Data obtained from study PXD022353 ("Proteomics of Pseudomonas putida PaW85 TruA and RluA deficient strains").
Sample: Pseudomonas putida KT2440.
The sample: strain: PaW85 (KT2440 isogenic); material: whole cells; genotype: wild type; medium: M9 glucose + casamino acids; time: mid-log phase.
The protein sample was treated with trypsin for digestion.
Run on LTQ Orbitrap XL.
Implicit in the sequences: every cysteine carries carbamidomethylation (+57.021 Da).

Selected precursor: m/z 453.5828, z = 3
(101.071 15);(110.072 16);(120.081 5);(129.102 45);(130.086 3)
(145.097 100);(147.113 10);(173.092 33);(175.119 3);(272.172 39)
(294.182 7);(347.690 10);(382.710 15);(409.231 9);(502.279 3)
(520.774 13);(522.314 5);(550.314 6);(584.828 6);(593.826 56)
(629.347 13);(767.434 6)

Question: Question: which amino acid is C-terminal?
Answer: K, lysine.

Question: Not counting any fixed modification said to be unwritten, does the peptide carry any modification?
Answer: No reportable modification.

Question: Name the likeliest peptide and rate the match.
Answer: TASGFKHKHAFK (99%)

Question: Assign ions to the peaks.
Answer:
110.072 imm. H
120.081 imm. F
129.102 y1-H2O
130.086 y1-NH3
145.097 a2
147.113 y1
173.092 b2
294.182 y2
502.279 y4
550.314 y9²⁺
584.828 y10-H2O²⁺
593.826 y10²⁺
629.347 y11²⁺
767.434 y6

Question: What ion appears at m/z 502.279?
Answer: The peak at m/z 502.279 is y4: the last 4 residues (HAFK), charge 1+.

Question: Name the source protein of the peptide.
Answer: Large ribosomal subunit protein bL35 (rpmI, Q88K25), residues 17 to 28.

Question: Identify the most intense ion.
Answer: m/z: 145.097 | Ion: a2 | Description: the first 2 residues (TA), charge 1+, minus CO

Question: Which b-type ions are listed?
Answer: b2.